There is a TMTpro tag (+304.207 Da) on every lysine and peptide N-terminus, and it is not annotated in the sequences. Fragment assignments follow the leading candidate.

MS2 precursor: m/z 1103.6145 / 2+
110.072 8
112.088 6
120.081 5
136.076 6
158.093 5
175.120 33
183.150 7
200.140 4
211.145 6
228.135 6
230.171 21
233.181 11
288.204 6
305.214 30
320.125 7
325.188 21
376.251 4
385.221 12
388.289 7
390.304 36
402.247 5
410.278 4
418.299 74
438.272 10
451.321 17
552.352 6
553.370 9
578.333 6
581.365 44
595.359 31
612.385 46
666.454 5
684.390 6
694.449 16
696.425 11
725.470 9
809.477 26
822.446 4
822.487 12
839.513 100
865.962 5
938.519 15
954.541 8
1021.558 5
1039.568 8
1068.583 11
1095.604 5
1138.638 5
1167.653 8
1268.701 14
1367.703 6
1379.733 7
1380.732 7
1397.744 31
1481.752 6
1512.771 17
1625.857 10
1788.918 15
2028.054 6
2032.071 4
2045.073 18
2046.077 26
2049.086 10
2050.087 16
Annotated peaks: 175.12 y1; 288.20 y2; 402.25 y3; 612.39 y5; 725.47 y6; 839.51 y7; 954.54 y8; 1068.58 y9; 1167.65 y10; 1268.70 y11; 1397.74 y12; 1512.77 y13; 1625.86 y14; 1788.92 y15; 418.30 b1; 581.37 b2; 694.45 b3; 809.48 b4; 938.52 b5; 1039.57 b6; 1138.64 b7; 1367.70 b9; 1481.75 b10; 158.09 y1-NH3; 385.22 y3-NH3; 595.36 y5-NH3; 822.49 y7-NH3; 1379.73 y12-H2O; 1021.56 b6-H2O; 390.30 a1; 553.37 a2; 666.45 a3; 183.15 internal IP-CO; 200.14 internal NI-CO; 211.15 internal IP; 228.14 internal NI; 325.19 internal NIP; 438.27 internal NIPL; 112.09 imm(R-NH3); 136.08 imm(Y); 305.21 intact tag; 1380.73 y12-H2O+i
Proposed peptide: LYIDETVNDNIPLNLR (near certain, 99%)
Modifications: only the fixed ones; Chemical formula: C92[13C]7H161N23[15N]2O31; Monoisotopic mass: 2205.1966 Da; Explained intensity: 78%; Bond coverage: 14 of 15; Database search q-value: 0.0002; Species: Mus musculus; Stretches of unproven order: P12-L13

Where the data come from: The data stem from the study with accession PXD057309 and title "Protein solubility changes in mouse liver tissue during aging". The sample was obtained from Mus musculus. Digestion: trypsin. Fragment spectra were generated by HCD and measured on Orbitrap Exploris 480.